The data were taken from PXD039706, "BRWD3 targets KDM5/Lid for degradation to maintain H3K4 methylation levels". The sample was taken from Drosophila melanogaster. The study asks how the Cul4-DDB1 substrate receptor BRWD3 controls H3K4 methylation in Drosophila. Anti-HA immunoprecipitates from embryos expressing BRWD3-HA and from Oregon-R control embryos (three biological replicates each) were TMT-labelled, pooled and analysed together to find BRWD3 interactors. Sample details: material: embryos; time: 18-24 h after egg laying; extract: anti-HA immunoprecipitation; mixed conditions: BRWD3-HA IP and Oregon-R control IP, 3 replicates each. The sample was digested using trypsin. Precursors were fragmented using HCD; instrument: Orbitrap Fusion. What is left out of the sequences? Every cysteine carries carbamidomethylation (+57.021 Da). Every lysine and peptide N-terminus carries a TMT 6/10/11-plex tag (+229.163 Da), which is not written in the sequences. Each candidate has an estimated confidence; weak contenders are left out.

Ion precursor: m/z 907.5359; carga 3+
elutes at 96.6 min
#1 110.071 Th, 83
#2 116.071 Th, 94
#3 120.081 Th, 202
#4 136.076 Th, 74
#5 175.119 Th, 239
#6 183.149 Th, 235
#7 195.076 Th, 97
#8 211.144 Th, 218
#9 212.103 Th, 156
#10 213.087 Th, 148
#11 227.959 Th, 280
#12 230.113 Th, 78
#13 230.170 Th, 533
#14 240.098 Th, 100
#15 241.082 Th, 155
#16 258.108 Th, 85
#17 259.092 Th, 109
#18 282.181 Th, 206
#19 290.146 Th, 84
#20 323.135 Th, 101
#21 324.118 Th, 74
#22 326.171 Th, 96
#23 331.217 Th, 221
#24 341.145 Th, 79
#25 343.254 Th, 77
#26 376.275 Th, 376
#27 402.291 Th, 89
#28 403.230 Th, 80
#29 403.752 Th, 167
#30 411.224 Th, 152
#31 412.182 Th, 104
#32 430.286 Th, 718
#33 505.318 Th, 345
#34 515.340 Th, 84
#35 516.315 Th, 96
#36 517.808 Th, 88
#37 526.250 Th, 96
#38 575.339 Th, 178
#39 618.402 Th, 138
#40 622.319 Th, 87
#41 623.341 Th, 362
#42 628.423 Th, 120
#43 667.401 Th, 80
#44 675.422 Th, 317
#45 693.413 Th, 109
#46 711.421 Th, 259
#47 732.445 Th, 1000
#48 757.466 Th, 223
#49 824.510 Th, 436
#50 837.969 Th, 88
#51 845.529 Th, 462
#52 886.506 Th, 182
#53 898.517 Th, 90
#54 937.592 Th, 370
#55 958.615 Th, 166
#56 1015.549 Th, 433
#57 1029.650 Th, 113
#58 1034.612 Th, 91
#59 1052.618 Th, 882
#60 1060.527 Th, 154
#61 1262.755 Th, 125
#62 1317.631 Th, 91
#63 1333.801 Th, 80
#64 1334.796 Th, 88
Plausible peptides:
* TVPPSLIDPLAEQTAILGGLEK (prob. 99%)
Mass error: +3.0 ppm
Backbone bonds with an ion: 16 of 21
Measured neutral mass: 2719.586 Da
Annotation:
#1 110.071 Th, 83 = none
#2 116.071 Th, 94 = none
#3 120.081 Th, 202 = none
#4 136.076 Th, 74 = none
#5 175.119 Th, 239 = none
#6 183.149 Th, 235 = internal PL-CO
#7 195.076 Th, 97 = none
#8 211.144 Th, 218 = internal PL
#9 212.103 Th, 156 = internal QT-H2O
#10 213.087 Th, 148 = internal DP
#11 227.959 Th, 280 = none
#12 230.113 Th, 78 = internal QT
#13 230.170 Th, 533 = whole tag
#14 240.098 Th, 100 = internal EQ-H2O
#15 241.082 Th, 155 = none
#16 258.108 Th, 85 = internal EQ
#17 259.092 Th, 109 = none
#18 282.181 Th, 206 = internal PLA
#19 290.146 Th, 84 = none
#20 323.135 Th, 101 = none
#21 324.118 Th, 74 = none
#22 326.171 Th, 96 = internal IDP
#23 331.217 Th, 221 = b_1
#24 341.145 Th, 79 = none
#25 343.254 Th, 77 = none
#26 376.275 Th, 376 = y_1
#27 402.291 Th, 89 = a_2
#28 403.230 Th, 80 = none
#29 403.752 Th, 167 = none
#30 411.224 Th, 152 = internal PLAE
#31 412.182 Th, 104 = none
#32 430.286 Th, 718 = b_2
#33 505.318 Th, 345 = y_2
#34 515.340 Th, 84 = none
#35 516.315 Th, 96 = none
#36 517.808 Th, 88 = none
#37 526.250 Th, 96 = none
#38 575.339 Th, 178 = none
#39 618.402 Th, 138 = y_3
#40 622.319 Th, 87 = none
#41 623.341 Th, 362 = internal PPSLID
#42 628.423 Th, 120 = none
#43 667.401 Th, 80 = none
#44 675.422 Th, 317 = y_4
#45 693.413 Th, 109 = b_5-H2O
#46 711.421 Th, 259 = b_5
#47 732.445 Th, 1000 = y_5
#48 757.466 Th, 223 = none
#49 824.510 Th, 436 = b_6
#50 837.969 Th, 88 = none
#51 845.529 Th, 462 = y_6
#52 886.506 Th, 182 = none
#53 898.517 Th, 90 = none
#54 937.592 Th, 370 = b_7
#55 958.615 Th, 166 = y_7
#56 1015.549 Th, 433 = none
#57 1029.650 Th, 113 = y_8
#58 1034.612 Th, 91 = b_8-H2O
#59 1052.618 Th, 882 = b_8
#60 1060.527 Th, 154 = none
#61 1262.755 Th, 125 = b_10
#62 1317.631 Th, 91 = none
#63 1333.801 Th, 80 = b_11
#64 1334.796 Th, 88 = b_11 13C